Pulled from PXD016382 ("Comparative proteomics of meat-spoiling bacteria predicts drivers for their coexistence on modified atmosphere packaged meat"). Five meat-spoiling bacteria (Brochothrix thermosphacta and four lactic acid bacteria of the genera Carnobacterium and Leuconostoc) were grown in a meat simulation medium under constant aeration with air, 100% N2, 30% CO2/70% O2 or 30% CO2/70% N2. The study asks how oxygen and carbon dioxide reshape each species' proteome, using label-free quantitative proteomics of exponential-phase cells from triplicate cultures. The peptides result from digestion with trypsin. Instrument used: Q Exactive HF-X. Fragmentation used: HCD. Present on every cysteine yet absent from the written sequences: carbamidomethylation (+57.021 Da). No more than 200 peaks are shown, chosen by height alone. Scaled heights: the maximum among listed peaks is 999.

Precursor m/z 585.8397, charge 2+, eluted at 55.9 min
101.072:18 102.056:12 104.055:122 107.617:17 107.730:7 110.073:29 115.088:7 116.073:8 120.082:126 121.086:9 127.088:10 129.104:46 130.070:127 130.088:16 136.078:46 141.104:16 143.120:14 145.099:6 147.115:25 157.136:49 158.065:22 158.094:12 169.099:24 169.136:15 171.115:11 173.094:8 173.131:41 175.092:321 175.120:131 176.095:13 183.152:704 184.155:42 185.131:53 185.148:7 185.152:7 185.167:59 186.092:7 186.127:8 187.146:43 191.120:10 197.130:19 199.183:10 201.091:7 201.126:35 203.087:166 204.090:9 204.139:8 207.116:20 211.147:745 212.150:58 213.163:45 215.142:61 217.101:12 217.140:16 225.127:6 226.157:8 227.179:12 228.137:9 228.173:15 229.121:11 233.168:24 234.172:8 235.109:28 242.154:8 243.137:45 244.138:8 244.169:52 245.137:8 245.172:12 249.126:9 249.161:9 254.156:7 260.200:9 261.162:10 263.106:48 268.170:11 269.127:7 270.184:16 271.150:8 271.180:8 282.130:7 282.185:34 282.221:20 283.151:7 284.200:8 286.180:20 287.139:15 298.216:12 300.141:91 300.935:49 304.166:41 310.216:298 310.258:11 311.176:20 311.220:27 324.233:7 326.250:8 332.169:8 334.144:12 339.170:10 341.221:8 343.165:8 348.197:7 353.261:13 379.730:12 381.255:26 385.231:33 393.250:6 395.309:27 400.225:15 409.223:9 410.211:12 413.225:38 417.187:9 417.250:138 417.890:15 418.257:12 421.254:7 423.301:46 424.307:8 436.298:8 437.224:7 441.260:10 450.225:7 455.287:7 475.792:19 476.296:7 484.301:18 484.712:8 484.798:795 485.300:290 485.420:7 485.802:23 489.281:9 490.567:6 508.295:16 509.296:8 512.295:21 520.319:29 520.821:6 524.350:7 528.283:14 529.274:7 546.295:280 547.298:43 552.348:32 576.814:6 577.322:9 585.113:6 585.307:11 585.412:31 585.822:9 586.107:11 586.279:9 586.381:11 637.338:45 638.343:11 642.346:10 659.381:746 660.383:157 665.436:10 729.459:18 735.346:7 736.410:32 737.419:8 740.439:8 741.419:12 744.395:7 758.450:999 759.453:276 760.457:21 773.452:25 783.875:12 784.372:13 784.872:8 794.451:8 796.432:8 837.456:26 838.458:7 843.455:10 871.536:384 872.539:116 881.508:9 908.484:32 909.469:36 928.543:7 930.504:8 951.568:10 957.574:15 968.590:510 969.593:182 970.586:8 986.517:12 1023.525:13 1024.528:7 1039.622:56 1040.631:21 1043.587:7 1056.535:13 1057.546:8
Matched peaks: y(1) +R (175.120) | y(2) +E (304.166) | y(3) +L (417.250) | y(4) +E (546.295) | y(5) +L (659.381) | y(6) +V (758.450) | y(6)²⁺ (379.730) | y(7) +L (871.536) | y(8) +P (968.590) | y(8)²⁺ (484.798) | y(9) +A (1039.622) | y(9)²⁺ (520.319) | b(2) +MA (203.087) | b(3) +P (300.141) | b(4) +L (413.225) | b(5) +V (512.295) | y(1)-NH3 (158.094) | y(2)-NH3 (287.139) | y(3)-NH3 (400.225) | y(4)-H2O (528.283) | y(4)-NH3 (529.274) | y(6)-H2O (740.439) | y(6)-NH3 (741.419) | y(8)-NH3 (951.568) | y(8)-H2O²⁺ (475.792) | b(3)-H2O (282.130) | b(7)-H2O (736.410) | a(2) (175.092) | a(4) (385.231) | a(5) (484.301) | prec-NH3²⁺ (577.322) | AP-CO internal (141.104) | AP internal (169.099) | PL-CO internal (183.152) | LV-CO internal (185.167) | PL internal (211.147) | LV internal (213.163) | LE-CO internal (215.142) | LE-H2O internal (225.127) | LE internal (243.137) | APL internal (282.185) | PLV internal (310.216) | LVL internal (326.250) | APLV internal (381.255) | PLVL internal (423.301) | PLVLE internal (552.348) | PLVLEL internal (665.436) | E immonium (102.056) | M immonium (104.055) | a(2) M+1 (176.095) | PL-CO internal M+1 (184.155) | b(2) M+1 (204.090) | PL internal M+1 (212.150) | LE internal M+1 (244.138) | PLV internal M+1 (311.220) | y(3) M+1 (418.257) | PLVL internal M+1 (424.307) | y(8)-H2O²⁺ M+1 (476.296) | y(8)²⁺ M+1 (485.300) | y(8)²⁺ M+2 (485.802) | y(9)²⁺ M+1 (520.821) | y(4) M+1 (547.298) | y(5) M+1 (660.383) | b(7)-H2O M+1 (737.419) | y(6) M+1 (759.453) | y(6) M+2 (760.457) | y(7) M+1 (872.539) | y(8) M+1 (969.593) | y(9) M+1 (1040.631)
Plausible peptides:
1) MAPLVLELER - high
PTMs: none | Formula: C52H91N13O15S | Precursor error: +14.5 ppm | Intensity explained: 80% | Observed mass: 1169.665 Da | Residues the ladder does not order: none